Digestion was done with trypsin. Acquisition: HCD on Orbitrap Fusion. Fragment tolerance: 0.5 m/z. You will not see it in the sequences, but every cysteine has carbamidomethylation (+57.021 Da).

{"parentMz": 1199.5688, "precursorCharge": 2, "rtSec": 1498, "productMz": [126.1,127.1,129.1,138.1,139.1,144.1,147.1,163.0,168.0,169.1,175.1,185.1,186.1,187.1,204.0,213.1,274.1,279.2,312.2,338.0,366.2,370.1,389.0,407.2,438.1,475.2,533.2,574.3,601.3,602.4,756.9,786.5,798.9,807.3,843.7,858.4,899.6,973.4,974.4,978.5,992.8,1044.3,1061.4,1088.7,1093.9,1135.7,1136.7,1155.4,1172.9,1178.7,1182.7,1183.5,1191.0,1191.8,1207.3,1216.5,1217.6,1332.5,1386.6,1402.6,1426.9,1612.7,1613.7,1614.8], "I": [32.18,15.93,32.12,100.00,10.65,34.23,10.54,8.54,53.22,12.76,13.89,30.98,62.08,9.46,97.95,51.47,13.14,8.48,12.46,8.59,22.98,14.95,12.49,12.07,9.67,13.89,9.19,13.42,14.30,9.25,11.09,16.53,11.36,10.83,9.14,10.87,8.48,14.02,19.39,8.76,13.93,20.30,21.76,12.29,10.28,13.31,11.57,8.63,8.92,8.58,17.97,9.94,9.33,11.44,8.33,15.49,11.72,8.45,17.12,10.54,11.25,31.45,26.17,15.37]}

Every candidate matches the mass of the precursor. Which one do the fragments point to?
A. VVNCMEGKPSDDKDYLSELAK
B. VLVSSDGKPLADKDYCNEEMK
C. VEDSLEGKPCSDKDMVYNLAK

Select B (VLVSSDGKPLADKDYCNEEMK). Ion matches (b and y): 3 for A, 17 for B and 3 for C.

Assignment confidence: secure
Peaks accounted for: 147.1 y1 +K | 407.2 y3 +EM | 973.4 y7 | 1216.5 y9 +KD | 1402.6 y11 +AD | 1612.7 y13 +PL | 899.6 y15^2 +GK | 213.1 b2 +VL | 312.2 b3 +V | 601.3 b6 +SSD | 786.5 b8 +GK | 1182.7 b12 | 129.1 y1-H2O | 978.5 b10-H2O | 185.1 a2 | 1183.5 b12 isotope | 1217.6 y9 isotope | 1613.7 y13 isotope